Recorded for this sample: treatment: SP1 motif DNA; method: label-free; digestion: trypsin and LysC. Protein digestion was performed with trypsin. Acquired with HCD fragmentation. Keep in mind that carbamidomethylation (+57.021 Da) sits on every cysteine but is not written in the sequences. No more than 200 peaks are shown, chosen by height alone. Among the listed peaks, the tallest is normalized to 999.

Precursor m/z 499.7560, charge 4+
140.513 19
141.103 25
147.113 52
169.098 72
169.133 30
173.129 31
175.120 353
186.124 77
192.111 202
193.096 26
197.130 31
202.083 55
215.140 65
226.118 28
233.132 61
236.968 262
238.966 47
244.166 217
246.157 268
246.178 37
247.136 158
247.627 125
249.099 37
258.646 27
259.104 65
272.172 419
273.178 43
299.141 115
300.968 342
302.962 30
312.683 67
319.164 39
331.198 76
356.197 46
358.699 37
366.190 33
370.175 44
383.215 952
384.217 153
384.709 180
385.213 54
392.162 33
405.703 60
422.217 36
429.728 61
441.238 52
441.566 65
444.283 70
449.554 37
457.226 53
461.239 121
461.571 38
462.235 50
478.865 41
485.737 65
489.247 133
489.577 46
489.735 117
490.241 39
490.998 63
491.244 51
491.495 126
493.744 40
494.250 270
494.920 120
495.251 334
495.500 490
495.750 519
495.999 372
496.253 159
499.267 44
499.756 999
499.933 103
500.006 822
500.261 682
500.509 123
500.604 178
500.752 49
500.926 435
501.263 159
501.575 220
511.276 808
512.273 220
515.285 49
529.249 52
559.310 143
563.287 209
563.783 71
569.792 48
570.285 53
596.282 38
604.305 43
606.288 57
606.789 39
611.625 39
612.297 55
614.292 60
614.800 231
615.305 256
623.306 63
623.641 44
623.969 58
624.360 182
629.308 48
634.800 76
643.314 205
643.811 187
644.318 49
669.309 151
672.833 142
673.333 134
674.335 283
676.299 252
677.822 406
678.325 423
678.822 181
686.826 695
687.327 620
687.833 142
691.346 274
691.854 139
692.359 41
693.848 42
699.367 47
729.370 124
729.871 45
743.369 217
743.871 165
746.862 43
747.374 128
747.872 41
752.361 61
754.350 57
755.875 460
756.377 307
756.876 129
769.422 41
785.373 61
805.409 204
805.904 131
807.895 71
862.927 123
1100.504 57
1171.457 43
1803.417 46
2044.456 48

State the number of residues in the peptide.
19 residues in total.

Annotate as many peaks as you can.
169.098 b(2)-NH3
175.120 y(1)
186.124 b(2)
192.111 y(3)^2
202.083 SN internal
246.157 y(2)
247.627 y(4)-NH3^2
259.104 GSN internal
312.683 y(5)^2
319.164 b(9)^3
356.197 y(6)^2
366.190 y(3)-NH3
370.175 b(4)-NH3
383.215 y(3)
384.217 y(3)+i
384.709 y(7)^2
385.213 y(7)^2+i
429.728 b(8)^2
461.239 y(13)^3
461.571 y(13)^3+i
485.737 y(9)^2
494.250 y(4)-NH3
495.251 precursor-H2O^4
495.500 precursor-NH3^4
495.750 precursor-NH3^4+i
495.999 precursor-NH3^4+2i
496.253 precursor-NH3^4+3i
499.756 precursor^4
500.006 precursor^4+i
500.261 precursor^4+2i
500.509 precursor^4+3i
511.276 y(4)
569.792 y(11)^2
604.305 y(17)^3
606.288 b(12)-NH3^2
606.789 b(12)-NH3^2+i
614.800 b(12)^2
615.305 b(6)
623.306 y(18)^3
623.641 y(18)^3+i
624.360 y(5)
634.800 b(13)-NH3^2
643.314 b(13)^2
643.811 b(13)^2+i
644.318 b(13)^2+2i
677.822 b(14)-H2O^2
678.325 b(14)-NH3^2
678.822 b(14)-NH3^2+i
686.826 b(14)^2
687.327 b(14)^2+i
687.833 b(14)^2+2i
691.346 y(13)^2
691.854 y(13)^2+i
692.359 y(13)^2+2i
743.369 b(15)^2
743.871 b(15)^2+i
746.862 y(14)-H2O^2
755.875 y(14)^2
756.377 y(14)^2+i
756.876 y(14)^2+2i
805.409 y(15)^2
805.904 y(15)^2+i

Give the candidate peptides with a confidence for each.
KGSNVESRPASDGSLQHAR (confidence 99%)

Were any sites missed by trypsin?
n = 1; after K1.